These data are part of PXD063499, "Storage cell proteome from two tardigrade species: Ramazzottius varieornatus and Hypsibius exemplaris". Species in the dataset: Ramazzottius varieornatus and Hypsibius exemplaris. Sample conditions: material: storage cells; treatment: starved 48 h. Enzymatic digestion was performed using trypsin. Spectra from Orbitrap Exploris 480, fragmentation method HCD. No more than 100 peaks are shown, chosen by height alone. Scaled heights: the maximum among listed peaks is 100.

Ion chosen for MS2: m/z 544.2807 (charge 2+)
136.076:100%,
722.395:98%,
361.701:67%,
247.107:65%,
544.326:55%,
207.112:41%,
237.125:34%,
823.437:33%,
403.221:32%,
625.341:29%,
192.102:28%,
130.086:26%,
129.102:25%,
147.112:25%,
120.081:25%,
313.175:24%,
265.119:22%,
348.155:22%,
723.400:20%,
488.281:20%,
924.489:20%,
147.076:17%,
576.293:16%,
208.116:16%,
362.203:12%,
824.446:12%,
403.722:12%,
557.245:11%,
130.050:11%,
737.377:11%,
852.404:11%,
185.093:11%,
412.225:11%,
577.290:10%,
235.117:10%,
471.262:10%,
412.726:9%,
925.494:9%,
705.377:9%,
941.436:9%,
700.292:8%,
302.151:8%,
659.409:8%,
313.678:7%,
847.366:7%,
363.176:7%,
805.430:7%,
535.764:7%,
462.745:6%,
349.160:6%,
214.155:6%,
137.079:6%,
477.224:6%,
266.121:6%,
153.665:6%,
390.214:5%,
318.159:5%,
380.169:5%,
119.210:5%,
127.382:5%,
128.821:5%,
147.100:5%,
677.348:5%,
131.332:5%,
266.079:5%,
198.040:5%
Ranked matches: {"YTTPHQNVK": "99%"}
Error: +1.0 ppm
Matched intensity: 69%
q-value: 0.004
Precursor neutral mass: 1086.547 Da
Termini: one end was not made by the enzyme
Labelled peaks: 147.112 [y(1)+] | 488.281 [y(4)+] | 625.341 [y(5)+] | 313.175 [y(5)++] | 722.395 [y(6)+] | 361.701 [y(6)++] | 823.437 [y(7)+] | 412.225 [y(7)++] | 924.489 [y(8)+] | 462.745 [y(8)++] | 265.119 [b(2)+] | 941.436 [b(8)+] | 129.102 [y(1)-H2O+] | 130.086 [y(1)-NH3+] | 471.262 [y(4)-NH3+] | 705.377 [y(6)-NH3+] | 805.430 [y(7)-H2O+] | 403.221 [y(7)-H2O++] | 247.107 [b(2)-H2O+] | 348.155 [b(3)-H2O+] | 237.125 [a(2)+] | 535.764 [prec-NH3++] | 235.117 [internal-PH] | 363.176 [internal-PHQ] | 380.169 [internal-HQN] | 136.076 [immonium Y] | 137.079 [immonium Y 13C] | 266.121 [b(2)+ 13C] | 313.678 [y(5)++ 13C] | 349.160 [b(3)-H2O+ 13C] | 362.203 [y(6)++ 13C] | 403.722 [y(7)-H2O++ 13C] | 412.726 [y(7)++ 13C] | 723.400 [y(6)+ 13C] | 824.446 [y(7)+ 13C] | 925.494 [y(8)+ 13C]